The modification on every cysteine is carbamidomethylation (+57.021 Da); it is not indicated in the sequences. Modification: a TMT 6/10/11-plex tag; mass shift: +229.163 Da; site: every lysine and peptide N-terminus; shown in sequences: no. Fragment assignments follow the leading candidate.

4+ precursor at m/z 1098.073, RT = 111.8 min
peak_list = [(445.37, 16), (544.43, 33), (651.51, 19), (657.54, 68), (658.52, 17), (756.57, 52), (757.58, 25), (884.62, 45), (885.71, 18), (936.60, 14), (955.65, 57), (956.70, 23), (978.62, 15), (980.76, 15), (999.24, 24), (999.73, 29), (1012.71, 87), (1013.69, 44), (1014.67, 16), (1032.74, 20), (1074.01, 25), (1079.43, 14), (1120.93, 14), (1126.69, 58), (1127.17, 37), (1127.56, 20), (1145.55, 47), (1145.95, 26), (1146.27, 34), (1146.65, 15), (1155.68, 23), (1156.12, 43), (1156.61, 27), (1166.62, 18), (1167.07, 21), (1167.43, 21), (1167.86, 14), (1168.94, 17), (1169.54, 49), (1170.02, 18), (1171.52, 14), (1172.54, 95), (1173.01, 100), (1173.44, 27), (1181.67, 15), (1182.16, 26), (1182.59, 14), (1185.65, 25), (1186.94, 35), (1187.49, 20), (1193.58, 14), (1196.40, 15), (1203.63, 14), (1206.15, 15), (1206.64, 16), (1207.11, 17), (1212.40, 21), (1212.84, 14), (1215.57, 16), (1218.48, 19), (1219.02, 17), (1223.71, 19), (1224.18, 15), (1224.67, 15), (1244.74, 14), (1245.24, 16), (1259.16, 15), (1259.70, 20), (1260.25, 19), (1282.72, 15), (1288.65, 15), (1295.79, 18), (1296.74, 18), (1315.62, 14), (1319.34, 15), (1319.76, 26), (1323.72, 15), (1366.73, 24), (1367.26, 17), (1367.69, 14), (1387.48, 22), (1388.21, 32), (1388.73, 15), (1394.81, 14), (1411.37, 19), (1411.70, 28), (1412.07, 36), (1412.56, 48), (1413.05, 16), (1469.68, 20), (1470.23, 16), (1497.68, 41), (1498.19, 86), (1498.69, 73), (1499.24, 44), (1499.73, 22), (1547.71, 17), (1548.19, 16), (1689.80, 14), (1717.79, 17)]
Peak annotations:
978.62	y6
1224.18	y16++
1259.70	y17++
1323.72	y18++
1388.21	y19++
1498.19	y21++
1548.19	y22++
1126.69	y24+++
1169.54	y26+++
445.37	b3
544.43	b4
657.54	b5
756.57	b6
884.62	b7
955.65	b8
1012.71	b9
1295.79	b11
1394.81	b12
936.60	b16++
658.52	b5 13C
757.58	b6 13C
885.71	b7 13C
956.70	b8 13C
1013.69	b9 13C
1296.74	b11 13C
First choice: AGSVLVQAGPWVGYEQAN[Deamidated]CKGEQFVFEKGEYPR (confidence 0.35); else AGSVLVQAGPWVGYEQANCKGEQFVFEKGEYPR via the M+1 peak (confidence 0.30); else AGSVLVQAGPWVGYEQANCKGEQ[Deamidated]FVFEKGEYPR (confidence 0.15); else AGSVLVQAGPWVGYEQ[Deamidated]ANCKGEQFVFEKGEYPR (confidence 0.15)

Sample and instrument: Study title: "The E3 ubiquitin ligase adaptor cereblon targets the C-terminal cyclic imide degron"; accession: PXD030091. The study's record names Homo sapiens and Bos taurus. Sample details: material: eye lens; extract: tryptic peptides, high-pH reversed-phase fraction; fraction: 4. The proteins were cleaved with trypsin. Mass spectrometer Orbitrap Fusion Lumos, fragmentation CID. Low-resolution MS/MS; allow 0.5 m/z on fragment masses.